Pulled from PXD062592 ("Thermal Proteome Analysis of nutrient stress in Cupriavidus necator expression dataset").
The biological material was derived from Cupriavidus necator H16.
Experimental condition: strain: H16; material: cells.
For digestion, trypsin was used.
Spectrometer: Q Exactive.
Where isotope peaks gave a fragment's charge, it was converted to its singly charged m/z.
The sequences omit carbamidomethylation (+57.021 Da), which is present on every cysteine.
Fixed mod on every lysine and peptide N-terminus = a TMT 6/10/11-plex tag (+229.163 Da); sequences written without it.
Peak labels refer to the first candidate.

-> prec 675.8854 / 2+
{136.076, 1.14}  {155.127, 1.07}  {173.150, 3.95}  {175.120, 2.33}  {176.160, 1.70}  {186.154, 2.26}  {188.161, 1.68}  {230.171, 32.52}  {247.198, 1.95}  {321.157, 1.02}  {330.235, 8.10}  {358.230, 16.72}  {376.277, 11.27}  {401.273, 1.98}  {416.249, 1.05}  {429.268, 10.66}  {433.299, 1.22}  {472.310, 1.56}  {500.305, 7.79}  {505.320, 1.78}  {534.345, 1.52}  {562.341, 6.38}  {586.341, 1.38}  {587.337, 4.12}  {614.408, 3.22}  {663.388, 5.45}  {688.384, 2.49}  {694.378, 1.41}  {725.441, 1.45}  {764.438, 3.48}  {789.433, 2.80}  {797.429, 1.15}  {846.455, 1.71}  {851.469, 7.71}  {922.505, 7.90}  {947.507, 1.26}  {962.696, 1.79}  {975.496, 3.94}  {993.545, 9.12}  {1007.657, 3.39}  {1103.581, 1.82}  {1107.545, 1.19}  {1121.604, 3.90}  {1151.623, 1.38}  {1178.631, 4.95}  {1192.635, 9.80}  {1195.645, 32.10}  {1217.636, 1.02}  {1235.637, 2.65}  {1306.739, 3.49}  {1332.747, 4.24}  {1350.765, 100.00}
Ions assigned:
m/z 376.277: y1
m/z 505.320: y2
m/z 562.341: y3
m/z 663.388: y4
m/z 764.438: y5
m/z 851.469: y6
m/z 922.505: y7
m/z 993.545: y8
m/z 358.230: b1
m/z 429.268: b2
m/z 500.305: b3
m/z 587.337: b4
m/z 688.384: b5
m/z 789.433: b6
m/z 846.455: b7
m/z 975.496: b8
m/z 330.235: a1
m/z 401.273: a2
m/z 472.310: a3
m/z 947.507: a8
m/z 1350.765: prec
m/z 230.171: intact tag
Best hit: QAASTTGEK (0.99)
Chemical formula: C51[13C]8H101N13[15N]2O20
Precursor error: +0.4 ppm
Intensity explained: 71%
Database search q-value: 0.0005
Residues whose order the peaks leave open: none